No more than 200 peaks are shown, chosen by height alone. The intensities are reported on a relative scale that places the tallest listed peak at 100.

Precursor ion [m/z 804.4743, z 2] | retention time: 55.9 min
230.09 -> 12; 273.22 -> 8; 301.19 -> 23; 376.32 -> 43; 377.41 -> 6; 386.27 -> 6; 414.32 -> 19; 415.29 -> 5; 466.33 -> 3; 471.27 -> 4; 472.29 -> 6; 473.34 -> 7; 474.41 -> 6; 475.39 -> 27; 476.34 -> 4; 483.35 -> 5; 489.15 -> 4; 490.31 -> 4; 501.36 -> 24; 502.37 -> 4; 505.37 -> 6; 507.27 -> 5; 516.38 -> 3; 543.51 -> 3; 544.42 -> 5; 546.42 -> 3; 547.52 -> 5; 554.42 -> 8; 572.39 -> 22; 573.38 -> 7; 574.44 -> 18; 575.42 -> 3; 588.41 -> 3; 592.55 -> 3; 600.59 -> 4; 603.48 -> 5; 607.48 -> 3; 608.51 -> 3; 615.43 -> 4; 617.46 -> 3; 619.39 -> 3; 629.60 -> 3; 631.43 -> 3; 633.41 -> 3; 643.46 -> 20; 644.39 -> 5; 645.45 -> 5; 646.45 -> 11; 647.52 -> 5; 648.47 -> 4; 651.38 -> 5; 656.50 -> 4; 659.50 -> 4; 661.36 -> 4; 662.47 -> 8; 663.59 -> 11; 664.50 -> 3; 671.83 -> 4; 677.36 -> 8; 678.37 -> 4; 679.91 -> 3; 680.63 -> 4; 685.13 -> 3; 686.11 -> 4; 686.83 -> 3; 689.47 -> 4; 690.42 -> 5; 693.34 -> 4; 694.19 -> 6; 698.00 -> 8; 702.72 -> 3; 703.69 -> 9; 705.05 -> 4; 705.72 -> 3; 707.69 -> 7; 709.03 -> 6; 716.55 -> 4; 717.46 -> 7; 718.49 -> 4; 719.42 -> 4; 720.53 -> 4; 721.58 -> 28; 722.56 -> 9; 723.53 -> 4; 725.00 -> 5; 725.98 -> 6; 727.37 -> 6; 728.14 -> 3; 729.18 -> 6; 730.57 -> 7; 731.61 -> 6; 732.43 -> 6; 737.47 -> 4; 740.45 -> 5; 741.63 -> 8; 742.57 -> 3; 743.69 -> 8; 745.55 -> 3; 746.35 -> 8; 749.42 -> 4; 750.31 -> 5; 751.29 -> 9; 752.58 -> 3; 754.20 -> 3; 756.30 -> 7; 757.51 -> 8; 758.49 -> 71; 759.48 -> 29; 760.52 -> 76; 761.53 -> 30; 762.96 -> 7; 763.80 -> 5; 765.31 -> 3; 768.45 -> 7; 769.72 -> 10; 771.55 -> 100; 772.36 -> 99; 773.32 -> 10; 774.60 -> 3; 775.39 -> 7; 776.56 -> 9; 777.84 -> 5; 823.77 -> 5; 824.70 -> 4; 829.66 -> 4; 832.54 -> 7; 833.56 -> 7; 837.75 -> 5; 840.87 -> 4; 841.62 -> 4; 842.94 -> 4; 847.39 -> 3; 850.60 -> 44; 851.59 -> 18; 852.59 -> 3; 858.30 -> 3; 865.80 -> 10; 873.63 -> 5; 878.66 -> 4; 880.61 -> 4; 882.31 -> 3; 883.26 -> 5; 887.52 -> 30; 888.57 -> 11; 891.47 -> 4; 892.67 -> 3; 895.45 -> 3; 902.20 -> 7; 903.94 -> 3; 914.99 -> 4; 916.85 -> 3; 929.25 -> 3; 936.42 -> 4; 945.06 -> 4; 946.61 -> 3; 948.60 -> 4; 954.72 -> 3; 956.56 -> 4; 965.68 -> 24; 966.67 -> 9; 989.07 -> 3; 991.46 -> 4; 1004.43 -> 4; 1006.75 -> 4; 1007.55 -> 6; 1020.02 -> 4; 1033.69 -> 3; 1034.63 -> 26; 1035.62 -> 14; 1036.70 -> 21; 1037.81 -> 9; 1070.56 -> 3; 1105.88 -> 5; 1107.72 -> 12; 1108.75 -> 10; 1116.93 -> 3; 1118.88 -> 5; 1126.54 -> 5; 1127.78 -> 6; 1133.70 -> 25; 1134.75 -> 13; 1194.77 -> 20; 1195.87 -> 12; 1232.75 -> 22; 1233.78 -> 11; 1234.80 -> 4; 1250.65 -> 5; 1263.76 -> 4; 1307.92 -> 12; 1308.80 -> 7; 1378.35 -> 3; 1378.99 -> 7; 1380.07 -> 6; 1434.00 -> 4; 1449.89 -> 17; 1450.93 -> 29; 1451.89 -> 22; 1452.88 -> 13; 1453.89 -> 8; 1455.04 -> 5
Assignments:
* 376.32 = y1+
* 475.39 = y2+
* 574.44 = y3+
* 721.58 = y4+
* 850.60 = y5+
* 965.68 = y6+
* 1036.70 = y7+
* 1107.72 = y8+
* 1194.77 = y9+
* 1307.92 = y10+
* 301.19 = b1+
* 414.32 = b2+
* 501.36 = b3+
* 572.39 = b4+
* 643.46 = b5+
* 758.49 = b6+
* 887.52 = b7+
* 1034.63 = b8+
* 1133.70 = b9+
* 1232.75 = b10+
* 832.54 = y5-H2O+
* 833.56 = y5-NH3+
* 948.60 = y6-NH3+
* 740.45 = b6-H2O+
* 273.22 = a1+
* 473.34 = a3+
* 544.42 = a4+
* 377.41 = y1+ isotope
* 415.29 = b2+ isotope
* 476.34 = y2+ isotope
* 502.37 = b3+ isotope
* 573.38 = b4+ isotope
* 575.42 = y3+ isotope
* 644.39 = b5+ isotope
* 722.56 = y4+ isotope
* 759.48 = b6+ isotope
* 851.59 = y5+ isotope
* 888.57 = b7+ isotope
* 966.67 = y6+ isotope
* 1035.62 = b8+ isotope
* 1037.81 = y7+ isotope
* 1108.75 = y8+ isotope
* 1134.75 = b9+ isotope
* 1195.87 = y9+ isotope
* 1233.78 = b10+ isotope
* 1308.80 = y10+ isotope
Suggested sequence: (+229.16)-ALSAADEFVVK(+229.16)
ID confidence: near certain
Alternatives: nothing close
Modifications: a TMT 6/10/11-plex tag on the N-terminus and a TMT 6/10/11-plex tag on K11 | Mass error: +0.3 ppm | Explained intensity: 41% | Cleavages seen: 10 of 10 | Protein: Gamma-butyrobetaine hydroxylase-like N-terminal domain-containing protein (PECAL_6P09170, A0A8J2X3Q9) | Measured neutral mass: 1606.934 Da | Order taken from the database: none

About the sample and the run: Taxonomy: Pelagomonas calceolata. Sample details: strain: CCMP1756; material: cells; medium: Aquil synthetic seawater; mixed conditions: iron replete, deplete and resupply at high and low light, day and night, plus pooled reference; fraction: 9. Proteins were proteolysed with trypsin. Instrument = LTQ Orbitrap Velos; fragmentation = CID. Fragment tolerance: 0.5 m/z.